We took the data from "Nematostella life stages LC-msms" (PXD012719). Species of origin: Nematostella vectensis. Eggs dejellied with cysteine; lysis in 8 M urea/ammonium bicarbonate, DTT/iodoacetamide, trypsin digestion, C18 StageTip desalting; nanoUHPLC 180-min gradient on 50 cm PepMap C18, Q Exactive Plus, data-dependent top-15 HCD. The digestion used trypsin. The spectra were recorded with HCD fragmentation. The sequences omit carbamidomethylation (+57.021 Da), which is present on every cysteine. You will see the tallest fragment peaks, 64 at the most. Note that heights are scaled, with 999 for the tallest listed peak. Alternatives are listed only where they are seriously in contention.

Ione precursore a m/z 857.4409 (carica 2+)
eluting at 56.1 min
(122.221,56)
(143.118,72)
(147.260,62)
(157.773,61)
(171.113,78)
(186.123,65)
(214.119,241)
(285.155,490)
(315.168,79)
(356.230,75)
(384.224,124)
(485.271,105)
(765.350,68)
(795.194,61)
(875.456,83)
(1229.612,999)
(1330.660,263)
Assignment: AVNVTPAADTSSPSVAAR, 0.90
Molecular formula: C71H120N22O27
Precursor mass error: -1.2 ppm
Bonds covered: 5 of 17
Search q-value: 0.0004
Protein: PH domain-containing protein (NEMVEDRAFT_v1g240155, A7RRG1)
Protein positions: 180-197
Protein's organism: Nematostella vectensis
Residues the ladder does not order: A1-V2, P6-D9, T10-R18
Matched peaks: 143.118 = a2, 171.113 = b2, 186.123 = internal-VN-28, 214.119 = internal-VN, 285.155 = b3, 315.168 = internal-NVT, 356.230 = a4, 384.224 = b4, 485.271 = b5, 875.456 = y9, 1229.612 = y13, 1330.660 = y14